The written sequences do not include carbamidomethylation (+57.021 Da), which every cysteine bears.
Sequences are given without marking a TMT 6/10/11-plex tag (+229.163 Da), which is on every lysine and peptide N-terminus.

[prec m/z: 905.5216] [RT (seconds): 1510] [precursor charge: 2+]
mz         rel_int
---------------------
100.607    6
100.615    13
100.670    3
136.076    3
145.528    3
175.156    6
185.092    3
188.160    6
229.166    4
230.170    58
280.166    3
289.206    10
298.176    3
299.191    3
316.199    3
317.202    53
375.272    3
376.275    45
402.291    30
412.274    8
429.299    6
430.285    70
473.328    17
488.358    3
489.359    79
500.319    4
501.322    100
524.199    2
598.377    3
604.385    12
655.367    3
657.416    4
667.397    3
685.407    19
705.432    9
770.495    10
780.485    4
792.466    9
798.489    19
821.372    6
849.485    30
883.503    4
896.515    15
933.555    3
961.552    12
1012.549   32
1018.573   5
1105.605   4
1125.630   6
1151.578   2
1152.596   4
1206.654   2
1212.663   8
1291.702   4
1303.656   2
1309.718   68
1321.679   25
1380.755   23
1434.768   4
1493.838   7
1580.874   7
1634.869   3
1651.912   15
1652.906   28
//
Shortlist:
  SIAPSIYGSTDIK, firm
Monoisotopic mass: 1809.0290 Da
Precursor mass error: -0.2 ppm
Share of listed intensity explained: 86%
Bonds covered: 12 of 12
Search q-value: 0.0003
From protein: DNA replication licensing factor MCM5 (MCM5, Q5ZKL0)
Residues: 338-350
Order not fixed by the main ion series: none
Annotated peaks: b3 at 501.322, y2 at 489.359, b2 at 430.285, y10 at 1309.718, whole tag at 230.170, b1 at 317.202, y1 at 376.275, y7 at 1012.549, y6 at 849.485, a2 at 402.291, b11 at 1321.679, y11 at 1380.755, b6 at 798.489, b5 at 685.407, a3 at 473.328, precursor-H2O²⁺ at 896.515, b7 at 961.552, y3 at 604.385, a1 at 289.206, a6 at 770.495, y4 at 705.432, y5 at 792.466, y9 at 1212.663, b2-H2O at 412.274, y12 at 1493.838, y8 at 1125.630, b8 at 1018.573, b6-H2O at 780.485, b12 at 1434.768, y10-H2O at 1291.702, b9 at 1105.605, a5 at 657.416, PSI internal at 298.176, b5-H2O at 667.397, PS internal at 185.092, b4 at 598.377, y10²⁺ at 655.367, a7 at 933.555, PSI-H2O internal at 280.166, Imm-Y at 136.076, b10 at 1206.654

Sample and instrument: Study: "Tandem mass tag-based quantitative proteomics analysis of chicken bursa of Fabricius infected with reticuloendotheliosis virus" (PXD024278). The sample was prepared from Gallus gallus. Protein cleavage by trypsin. The fragmentation method was HCD, and the measurements were made on Q Exactive Plus.